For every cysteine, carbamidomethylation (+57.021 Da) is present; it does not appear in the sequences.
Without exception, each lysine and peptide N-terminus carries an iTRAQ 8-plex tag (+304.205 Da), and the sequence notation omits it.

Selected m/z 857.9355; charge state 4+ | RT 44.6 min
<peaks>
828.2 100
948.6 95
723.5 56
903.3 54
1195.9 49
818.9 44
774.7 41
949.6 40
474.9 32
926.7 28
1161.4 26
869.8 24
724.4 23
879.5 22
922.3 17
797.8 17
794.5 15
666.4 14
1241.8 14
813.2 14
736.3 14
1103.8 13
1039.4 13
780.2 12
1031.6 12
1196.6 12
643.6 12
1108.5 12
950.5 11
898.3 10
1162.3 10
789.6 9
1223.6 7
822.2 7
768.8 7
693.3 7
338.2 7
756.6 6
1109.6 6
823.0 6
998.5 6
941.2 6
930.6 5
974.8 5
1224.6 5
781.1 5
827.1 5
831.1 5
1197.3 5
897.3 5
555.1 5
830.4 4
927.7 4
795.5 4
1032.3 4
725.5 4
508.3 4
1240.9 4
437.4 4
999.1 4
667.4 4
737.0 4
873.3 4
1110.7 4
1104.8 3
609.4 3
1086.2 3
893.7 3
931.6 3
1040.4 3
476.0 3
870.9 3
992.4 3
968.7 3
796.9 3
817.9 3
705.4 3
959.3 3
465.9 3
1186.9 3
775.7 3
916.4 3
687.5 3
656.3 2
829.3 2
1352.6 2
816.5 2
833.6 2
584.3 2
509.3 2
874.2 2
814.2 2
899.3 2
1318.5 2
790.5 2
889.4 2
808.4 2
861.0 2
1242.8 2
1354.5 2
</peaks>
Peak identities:
338.2,y2 +YR
437.4,y3 +V
508.3,y4 +A
609.4,y5 +T
666.4,y6 +G
723.5,y7 +G
794.5,y8 +A
948.6,y10 +PG
474.9,y10^2
1108.5,y11 +C
1223.6,y12 +D
1352.6,y13 +E
789.6,y15^2 +PQ
817.9,y16^2 +G
903.3,y18^2 +LG
643.6,b8^2
813.2,b11^2 +PEL
869.8,b12^2 +L
898.3,b13^2 +G
926.7,b14^2 +G
1039.4,b16^2 +PQ
1103.8,b17^2 +E
736.3,b17^3
1161.4,b18^2 +D
774.7,b18^3
828.2,b19^3 +C
879.5,b21^3 +PG
922.3,b23^3 +AG
1031.6,b27^3
705.4,y7-18
930.6,y10-18
667.4,y6+i
724.4,y7+i
795.5,y8+i
931.6,y10-18+i
949.6,y10+i
1109.6,y11+i
1224.6,y12+i
Suggested sequence: ARPREELEPELLGGPQEDCPGAGGTAVYR [almost certain]
Monoisotopic mass: 3427.7097 Da; Mass error: +0.9 ppm; Cleavages seen: 16 of 28; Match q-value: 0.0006; From protein: Low-density lipoprotein receptor-related protein 11 (Lrp11, F1M753); Position in protein: 55-83; Precursor neutral mass: 3427.713 Da; Residues whose order the peaks leave open: A1-E8, P9-L11, P15-Q16, P20-G21, Y28-R29

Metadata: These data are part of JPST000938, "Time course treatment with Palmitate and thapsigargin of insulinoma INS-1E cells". Sampled organism(s): Rattus rattus. Recorded for this sample: material: INS-1E insulinoma cells; strain: INS-1E. The digesting enzyme was trypsin. The peptide ions were fragmented by CID; the mass spectrometer was LTQ Orbitrap Velos. Fragments were measured at unit resolution, so match them within 0.5 m/z.